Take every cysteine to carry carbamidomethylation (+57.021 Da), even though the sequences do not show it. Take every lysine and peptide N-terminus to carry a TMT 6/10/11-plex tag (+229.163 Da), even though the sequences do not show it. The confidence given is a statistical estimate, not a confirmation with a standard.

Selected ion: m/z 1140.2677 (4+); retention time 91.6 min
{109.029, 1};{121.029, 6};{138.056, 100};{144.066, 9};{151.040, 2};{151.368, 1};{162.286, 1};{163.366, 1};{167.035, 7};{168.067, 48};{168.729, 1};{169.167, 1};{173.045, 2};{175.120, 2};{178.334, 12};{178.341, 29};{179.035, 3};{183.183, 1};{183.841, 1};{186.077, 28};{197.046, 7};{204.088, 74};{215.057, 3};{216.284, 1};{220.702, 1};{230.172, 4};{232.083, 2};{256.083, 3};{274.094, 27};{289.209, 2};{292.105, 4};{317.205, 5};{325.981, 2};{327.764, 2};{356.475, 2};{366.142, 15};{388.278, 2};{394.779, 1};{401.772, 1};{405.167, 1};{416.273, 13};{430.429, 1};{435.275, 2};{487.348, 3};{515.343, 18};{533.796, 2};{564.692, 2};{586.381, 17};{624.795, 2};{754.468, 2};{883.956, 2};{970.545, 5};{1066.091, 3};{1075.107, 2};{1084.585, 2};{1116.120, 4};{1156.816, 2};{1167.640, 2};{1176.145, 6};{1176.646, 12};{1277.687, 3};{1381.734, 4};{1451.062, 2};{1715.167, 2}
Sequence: SVVAPATDGGLN[+2407.8518]LTSTFLR via the M+2 peak [0.90]
Mods: an N-glycan of composition HexNAc5Hex5NeuAc2 on N12
Molecular formula: C184[13C]4H308N31[15N]O96
Share of listed intensity explained: 76%
From protein: Prostaglandin-H2 D-isomerase (PTGDS, P41222)
Residues: 67-85
Neutral mass: 4557.042 Da (M+2 peak)
Peaks accounted for: 175.120 [y1] | 435.275 [y3] | 317.205 [b1] | 416.273 [b2] | 515.343 [b3] | 586.381 [b4] | 754.468 [b6] | 970.545 [b8] | 1084.585 [b10] | 289.209 [a1] | 388.278 [a2] | 487.348 [a3] | 138.056 [oxonium HexNAc fragment] | 144.066 [oxonium HexNAc fragment] | 168.067 [oxonium HexNAc-2H2O] | 186.077 [oxonium HexNAc-H2O] | 204.088 [oxonium HexNAc] | 274.094 [oxonium NeuAc-H2O] | 292.105 [oxonium NeuAc] | 366.142 [oxonium HexHexNAc] | 1176.145 [Y1++] | 1277.687 [Y2++] | 230.172 [whole tag] | 1176.646 [Y1++ iso1]

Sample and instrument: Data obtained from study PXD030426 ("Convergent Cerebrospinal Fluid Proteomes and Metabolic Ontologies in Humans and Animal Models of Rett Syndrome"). Species in the dataset: Homo sapiens and Rattus norvegicus. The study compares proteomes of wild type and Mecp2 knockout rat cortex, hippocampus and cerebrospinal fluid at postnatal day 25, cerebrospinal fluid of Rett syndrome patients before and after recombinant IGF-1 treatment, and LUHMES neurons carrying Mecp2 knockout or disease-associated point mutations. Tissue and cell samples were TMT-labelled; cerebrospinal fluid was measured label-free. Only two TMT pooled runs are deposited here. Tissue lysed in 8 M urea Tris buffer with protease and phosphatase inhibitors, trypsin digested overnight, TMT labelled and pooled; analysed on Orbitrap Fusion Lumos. Digestion was done with trypsin. The fragmentation method was HCD, and the measurements were made on Orbitrap Fusion Lumos.